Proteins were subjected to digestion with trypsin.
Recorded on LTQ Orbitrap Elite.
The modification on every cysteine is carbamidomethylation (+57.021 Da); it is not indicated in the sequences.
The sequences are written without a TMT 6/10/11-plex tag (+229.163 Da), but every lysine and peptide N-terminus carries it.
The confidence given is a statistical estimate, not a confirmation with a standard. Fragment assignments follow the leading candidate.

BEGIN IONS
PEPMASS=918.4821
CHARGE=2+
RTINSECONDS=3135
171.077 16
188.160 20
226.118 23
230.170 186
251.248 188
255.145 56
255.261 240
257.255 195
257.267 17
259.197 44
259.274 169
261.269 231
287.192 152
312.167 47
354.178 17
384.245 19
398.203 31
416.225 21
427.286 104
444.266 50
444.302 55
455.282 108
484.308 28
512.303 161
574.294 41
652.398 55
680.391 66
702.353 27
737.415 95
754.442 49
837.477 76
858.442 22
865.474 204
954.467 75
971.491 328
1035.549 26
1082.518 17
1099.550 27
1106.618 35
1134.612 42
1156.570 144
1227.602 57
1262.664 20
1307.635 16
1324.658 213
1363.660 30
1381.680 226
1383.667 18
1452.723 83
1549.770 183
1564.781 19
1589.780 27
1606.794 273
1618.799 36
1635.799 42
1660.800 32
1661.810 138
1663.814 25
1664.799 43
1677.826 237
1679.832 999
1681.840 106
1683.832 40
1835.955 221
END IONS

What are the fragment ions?
y4 416.225, y6 574.294, y7 702.353, y9 858.442, y10 971.491, y11 1099.550, y12 1156.570, y13 1227.602, y14 1324.658, y15 1381.680, y16 1452.723, y17 1549.770, b1 287.192, b2 384.245, b3 455.282, b4 512.303, b6 680.391, b7 737.415, b8 865.474, b10 1035.549, b11 1134.612, b12 1262.664, b16 1564.781, y2-NH3 255.145, y3-NH3 312.167, y10-NH3 954.467, y11-NH3 1082.518, y14-NH3 1307.635, y15-H2O 1363.660, a1 259.197, a3 427.286, a4 484.308, a6 652.398, a8 837.477, a11 1106.618, precursor 1835.955, int(P[Oxidation]G) 171.077, int(PAG) 226.118, int(PAGQ) 354.178, int(QP[Oxidation]GV) 398.203, intact tag 230.170

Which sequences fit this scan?
GPAGPAGQP[Oxidation]GVQGTSGPR 90%

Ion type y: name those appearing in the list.
y4, y6, y7, y9, y10, y11, y12, y13, y14, y15, y16 and y17.

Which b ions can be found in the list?
b1, b2, b3, b4, b6, b7, b8, b10, b11, b12 and b16.

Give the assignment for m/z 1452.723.
m/z 1452.723 = y16; the last 16 residues (AGPAGQPGVQGTSGPR), charge 1+.